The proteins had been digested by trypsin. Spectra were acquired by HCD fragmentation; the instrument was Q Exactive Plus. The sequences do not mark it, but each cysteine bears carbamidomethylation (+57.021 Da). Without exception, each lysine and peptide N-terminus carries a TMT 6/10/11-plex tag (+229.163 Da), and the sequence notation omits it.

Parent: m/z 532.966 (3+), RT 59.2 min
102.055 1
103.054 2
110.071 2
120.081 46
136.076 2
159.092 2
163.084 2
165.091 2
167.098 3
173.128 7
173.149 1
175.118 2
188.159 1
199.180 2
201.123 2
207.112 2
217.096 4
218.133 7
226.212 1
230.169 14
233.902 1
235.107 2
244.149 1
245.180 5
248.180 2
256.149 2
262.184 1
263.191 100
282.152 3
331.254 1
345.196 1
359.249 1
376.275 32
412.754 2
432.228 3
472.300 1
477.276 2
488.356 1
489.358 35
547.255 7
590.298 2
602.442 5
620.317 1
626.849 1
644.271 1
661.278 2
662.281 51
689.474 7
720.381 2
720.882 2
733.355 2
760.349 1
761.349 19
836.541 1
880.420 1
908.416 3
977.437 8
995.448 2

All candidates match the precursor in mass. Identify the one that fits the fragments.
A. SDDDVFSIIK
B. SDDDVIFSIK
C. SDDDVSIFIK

A, which is SDDDVFSIIK.

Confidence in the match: 0.99
Annotated peaks:
662.281: b(4)
120.081: F immonium
489.358: y(2)
376.275: y(1)
761.349: b(5)
230.169: whole tag
977.437: b(7)-H2O
547.255: b(3)
173.128: int(SI-CO)
689.474: y(4)
245.180: y(2)++
602.442: y(3)
217.096: int(FS-H2O)
908.416: b(6)
432.228: b(2)
733.355: a(5)
995.448: b(7)
235.107: int(FS)
207.112: int(FS-CO)
201.123: int(SI)
836.541: y(5)
880.420: a(6)
359.249: y(1)-NH3
644.271: b(4)-H2O